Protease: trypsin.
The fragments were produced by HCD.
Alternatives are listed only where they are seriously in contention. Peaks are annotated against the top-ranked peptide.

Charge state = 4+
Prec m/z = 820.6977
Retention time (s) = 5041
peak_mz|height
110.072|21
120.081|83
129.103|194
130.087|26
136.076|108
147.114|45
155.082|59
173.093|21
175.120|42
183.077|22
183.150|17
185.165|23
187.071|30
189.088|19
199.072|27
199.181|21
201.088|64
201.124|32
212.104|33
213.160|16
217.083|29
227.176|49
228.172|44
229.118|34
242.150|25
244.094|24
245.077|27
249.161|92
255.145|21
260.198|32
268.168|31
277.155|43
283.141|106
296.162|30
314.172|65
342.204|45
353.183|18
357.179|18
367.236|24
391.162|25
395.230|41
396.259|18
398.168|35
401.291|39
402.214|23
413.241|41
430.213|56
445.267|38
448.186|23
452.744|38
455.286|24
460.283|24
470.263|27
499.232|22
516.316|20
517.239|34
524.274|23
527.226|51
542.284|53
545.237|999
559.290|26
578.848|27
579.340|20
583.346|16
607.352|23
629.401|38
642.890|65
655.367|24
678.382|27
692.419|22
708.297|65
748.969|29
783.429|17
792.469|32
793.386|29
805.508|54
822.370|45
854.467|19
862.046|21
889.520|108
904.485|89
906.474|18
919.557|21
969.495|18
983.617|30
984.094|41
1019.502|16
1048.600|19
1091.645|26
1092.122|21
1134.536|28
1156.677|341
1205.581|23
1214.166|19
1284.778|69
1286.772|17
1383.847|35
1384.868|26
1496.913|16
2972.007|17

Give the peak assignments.
y10 at 1156.68, imm Y at 136.08, y7 at 889.52, y11 at 1284.78, b3 at 314.17, y11^2+ at 642.89, b2 at 201.09, y14^2+ at 805.51, b5 at 542.28, LVE internal at 342.20, y1 at 175.12, b4 at 413.24, b4-H2O at 395.23, y3 at 401.29, y7^2+ at 445.27, y5 at 629.40, y12 at 1383.85, y6 at 792.47, PGL internal at 268.17, b3-H2O at 296.16, y13^2+ at 748.97, VELQ internal at 470.26, y10^2+ at 578.85, y20^2+ at 1091.65, b6 at 655.37, GAD internal at 244.09, LVEL internal at 455.29, b5-H2O at 524.27, y12^2+ at 692.42, b2-H2O at 183.08, y15^2+ at 862.05, a2 at 173.09, y16^2+ at 919.56, y4 at 516.32, b8 at 854.47, GADI internal at 357.18, KPGL internal at 396.26, b9 at 969.50, b7 at 783.43, y13 at 1496.91

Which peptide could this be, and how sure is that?
EALVELQADESEGADILLVKPGLPYLDIIR (prob. 0.99)

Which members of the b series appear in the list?
b2, b3, b4, b5, b6, b7, b8 and b9.

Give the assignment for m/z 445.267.
Assignment for m/z 445.267: y7^2+, i.e. the last 7 residues (PYLDIIR), charge 2+.

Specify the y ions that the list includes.
y1, y3, y4, y5, y6, y7, y10, y11, y12, y13, y14, y15, y16 and y20.

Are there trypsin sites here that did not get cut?
Missed sites: 0.